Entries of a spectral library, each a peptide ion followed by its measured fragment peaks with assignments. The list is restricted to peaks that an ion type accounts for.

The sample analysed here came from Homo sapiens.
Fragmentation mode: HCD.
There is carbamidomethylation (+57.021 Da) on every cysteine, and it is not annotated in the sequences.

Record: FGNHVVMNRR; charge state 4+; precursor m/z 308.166
110.073: 16 <immonium H>
120.082: 100 <immonium F>
175.120: 10 <y1>
209.141: 5 <internal HV-CO>
237.136: 4 <internal HV>
288.658: 5 <y4 2+>
304.507: 37 <y7 3+>
338.192: 34 <y5 2+>
342.521: 4 <y8 3+>
361.529: 18 <y9 3+>
387.727: 47 <y6 2+>
428.244: 6 <y3-NH3>
456.257: 23 <y7 2+>
559.280: 8 <y4-NH3>
658.351: 6 <y5-NH3>
Est. probability: 99%